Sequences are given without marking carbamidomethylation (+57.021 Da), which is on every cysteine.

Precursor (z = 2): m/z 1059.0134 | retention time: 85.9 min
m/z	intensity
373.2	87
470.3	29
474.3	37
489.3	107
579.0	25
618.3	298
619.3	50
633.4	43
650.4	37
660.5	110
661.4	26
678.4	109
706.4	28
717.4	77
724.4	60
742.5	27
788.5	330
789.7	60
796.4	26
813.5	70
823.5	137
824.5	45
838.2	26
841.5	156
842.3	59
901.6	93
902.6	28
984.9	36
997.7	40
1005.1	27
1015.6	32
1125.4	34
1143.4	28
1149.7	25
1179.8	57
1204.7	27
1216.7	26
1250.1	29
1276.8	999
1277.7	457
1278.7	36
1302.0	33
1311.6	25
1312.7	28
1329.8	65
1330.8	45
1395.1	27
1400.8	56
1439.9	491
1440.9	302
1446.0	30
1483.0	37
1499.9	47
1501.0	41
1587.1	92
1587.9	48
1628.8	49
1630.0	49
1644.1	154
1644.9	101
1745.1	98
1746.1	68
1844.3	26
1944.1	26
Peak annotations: y3 +WQR (489.3), y4 +E (618.3), y5 +V (717.4), y6 +A (788.5), y7 +I (901.6), y9 +DY (1179.8), y10 +P (1276.8), y11 +Y (1439.9), y12 +F (1587.1), y13 +G (1644.1), y14 +T (1745.1), b3 +CLV (373.2), b4 +T (474.3), b6 +GF (678.4), b7 +Y (841.5), b10 +PDY (1216.7), b11 +I (1329.8), b12 +A (1400.8), b13 +V (1499.9), b14 +E (1628.8), b6-H2O (660.5), b7-H2O (823.5), b11-H2O (1311.6), a6 (650.4), y4 isotope (619.3), b6-H2O isotope (661.4), b7-H2O isotope (824.5), b7 isotope (842.3), y7 isotope (902.6), y10 isotope (1277.7), b11 isotope (1330.8), y11 isotope (1440.9), b13 isotope (1501.0), y12 isotope (1587.9), b14 isotope (1630.0), y13 isotope (1644.9), y14 isotope (1746.1)
Putative IDs: {"CLVTGFYPDYIAVEWQR": 0.99}
Modifications: only the fixed ones | Elemental formula: C99H141N23O27S | Intensity explained: 85% | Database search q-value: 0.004 | Neutral mass: 2116.012 Da | Specificity: one end was not made by the enzyme

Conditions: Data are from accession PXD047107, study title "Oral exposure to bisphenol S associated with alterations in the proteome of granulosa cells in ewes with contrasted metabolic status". The analysed material came from Ovis aries. Sample conditions: strain: Ile-de-France; material: granulosa cells from preovulatory follicles; fraction: gel band 2. Proteins were proteolysed with trypsin. Instrument used: LTQ Orbitrap Velos. The fragment scans are low resolution (about ±0.5 m/z).